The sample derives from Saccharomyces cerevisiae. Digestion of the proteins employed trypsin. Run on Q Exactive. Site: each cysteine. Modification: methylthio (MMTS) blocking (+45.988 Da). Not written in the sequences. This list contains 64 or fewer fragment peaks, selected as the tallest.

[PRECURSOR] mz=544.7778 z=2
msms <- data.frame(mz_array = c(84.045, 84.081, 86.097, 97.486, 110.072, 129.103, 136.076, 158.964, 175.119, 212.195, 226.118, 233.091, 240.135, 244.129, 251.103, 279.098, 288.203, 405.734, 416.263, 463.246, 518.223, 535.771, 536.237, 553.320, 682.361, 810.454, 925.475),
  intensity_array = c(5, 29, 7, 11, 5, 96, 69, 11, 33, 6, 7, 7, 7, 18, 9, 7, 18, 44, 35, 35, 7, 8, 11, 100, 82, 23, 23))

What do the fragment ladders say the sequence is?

The neutral mass calculated from the precursor m/z 544.7778 and charge 2+ is 1087.541 Da.

Beginning at water plus a proton (19.018), read the y ions from the C-terminus:
y1 175.119: +156.101 = R
y2 288.203: +113.084 = L/I
y3 416.263: +128.060 = Q
y4 553.320: +137.057 = H
y5 682.361: +129.041 = E
y6 810.454: +128.093 = K
y7 925.475: +115.021 = D
MH+ - last y ion: 163.07 = Y

b ladder as read from the N-terminus, with a proton (1.007) as the base:
b2 279.098: +278.091 = maybe D + Y, or F + M, or M + M(+15.99); order not shown
b4 536.237: +257.139 = maybe E + K, or R + T; order not shown

Answer: the peptide is YDKEHQIR, with calculated mass 1087.541 Da. The masses do not tell L from I, so that choice is not read from the ladders.

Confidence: 99%
Peak annotations:
175.12	y1
288.20	y2
416.26	y3
553.32	y4
682.36	y5
810.45	y6
405.73	y6++
925.48	y7
463.25	y7++
279.10	b2
536.24	b4
518.22	b4-H2O
251.10	a2
535.77	p-H2O++
244.13	internal DK
84.05	E-H2O immonium
84.08	K-NH3 immonium
86.10	L/I immonium
110.07	H immonium
136.08	Y immonium